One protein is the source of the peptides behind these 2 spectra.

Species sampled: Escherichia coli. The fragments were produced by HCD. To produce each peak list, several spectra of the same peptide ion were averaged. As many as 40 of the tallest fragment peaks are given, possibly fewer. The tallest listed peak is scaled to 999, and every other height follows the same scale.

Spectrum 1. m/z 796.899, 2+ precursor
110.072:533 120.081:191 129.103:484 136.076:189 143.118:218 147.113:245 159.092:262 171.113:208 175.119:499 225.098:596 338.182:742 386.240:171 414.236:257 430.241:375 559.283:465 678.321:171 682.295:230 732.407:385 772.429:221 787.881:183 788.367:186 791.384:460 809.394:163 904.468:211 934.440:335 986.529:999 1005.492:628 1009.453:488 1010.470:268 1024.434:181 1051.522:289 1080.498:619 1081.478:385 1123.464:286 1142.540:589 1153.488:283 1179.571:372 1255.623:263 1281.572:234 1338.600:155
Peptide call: KGEVVASTFDEPASR (confident)
Identified fragments:
ion	m/z
y1	175.12
y4	430.24
y5	559.28
y9	1009.45
y10	1080.50
y11	1179.57
b4	414.24
b8	772.43
a4	386.24
Imm-F	120.08
y9+i	1010.47

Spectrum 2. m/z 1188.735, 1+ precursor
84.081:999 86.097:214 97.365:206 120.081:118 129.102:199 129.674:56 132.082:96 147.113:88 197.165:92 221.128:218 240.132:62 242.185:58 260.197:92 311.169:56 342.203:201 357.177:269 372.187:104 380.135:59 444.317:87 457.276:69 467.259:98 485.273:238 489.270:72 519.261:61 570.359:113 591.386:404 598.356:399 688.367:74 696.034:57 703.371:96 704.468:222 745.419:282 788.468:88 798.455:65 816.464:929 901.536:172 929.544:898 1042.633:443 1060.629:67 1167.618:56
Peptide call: KQDIIFAILK (confident)
Identified fragments:
ion	m/z
y1	147.11
y2	260.20
y4	444.32
y5	591.39
y6	704.47
y9	1060.63
b3	372.19
b4	485.27
b5	598.36
b6	745.42
b7	816.46
b8	929.54
b9	1042.63
y1-H2O	129.10
y2-H2O	242.19
b7-H2O	798.46
a4	457.28
a5	570.36
a7	788.47
internal DII	342.20
internal QDI	357.18
internal DIIF	489.27
Imm-K-NH3	84.08
Imm-L/I	86.10
Imm-F	120.08

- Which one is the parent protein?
  Transcription termination factor Rho (rho, P0AG30).

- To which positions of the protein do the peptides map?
  KQDIIFAILK (31-40), KGEVVASTFDEPASR (224-238).

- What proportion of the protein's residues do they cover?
  The covered part amounts to 25 of 419 residues (6%).